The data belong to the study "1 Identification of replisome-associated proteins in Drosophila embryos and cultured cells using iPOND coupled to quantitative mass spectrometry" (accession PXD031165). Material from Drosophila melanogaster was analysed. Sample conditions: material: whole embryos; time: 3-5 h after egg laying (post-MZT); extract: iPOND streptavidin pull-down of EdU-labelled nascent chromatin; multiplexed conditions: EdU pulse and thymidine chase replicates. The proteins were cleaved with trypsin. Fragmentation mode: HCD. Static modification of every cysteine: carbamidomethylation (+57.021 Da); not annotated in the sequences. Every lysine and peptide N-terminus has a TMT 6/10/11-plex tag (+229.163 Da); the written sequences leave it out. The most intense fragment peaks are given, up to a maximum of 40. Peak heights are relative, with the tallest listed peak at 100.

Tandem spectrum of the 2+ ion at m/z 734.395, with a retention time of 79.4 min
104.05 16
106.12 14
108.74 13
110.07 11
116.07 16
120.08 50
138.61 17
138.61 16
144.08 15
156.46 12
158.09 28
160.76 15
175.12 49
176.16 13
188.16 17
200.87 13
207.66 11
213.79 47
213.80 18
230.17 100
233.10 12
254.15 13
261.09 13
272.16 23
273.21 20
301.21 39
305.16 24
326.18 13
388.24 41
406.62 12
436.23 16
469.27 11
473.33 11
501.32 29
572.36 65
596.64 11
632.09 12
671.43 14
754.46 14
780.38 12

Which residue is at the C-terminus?
It is arginine (R).

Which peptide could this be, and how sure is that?
ASLAVTMENFR [0.99]

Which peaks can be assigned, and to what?
104.05 [imm M]; 120.08 [imm F]; 158.09 [y(1)-NH3+]; 175.12 [y(1)+]; 230.17 [tag ion]; 233.10 [int. TM]; 254.15 [int. SLA-H2O]; 261.09 [int. ME]; 272.16 [int. SLA]; 273.21 [a(1)+]; 301.21 [b(1)+]; 305.16 [y(2)-NH3+]; 388.24 [b(2)+]; 436.23 [y(3)+]; 473.33 [a(3)+]; 501.32 [b(3)+]; 572.36 [b(4)+]; 671.43 [b(5)+]; 754.46 [b(6)-H2O+]

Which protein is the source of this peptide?
Transitional endoplasmic reticulum ATPase TER94 (TER94, Q7KN62), residues 440 to 450 (shared; other genes: 1).

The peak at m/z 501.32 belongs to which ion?
The peak at m/z 501.32 is the ion b(3)+, which here means the first 3 residues (ASL), charge 1+.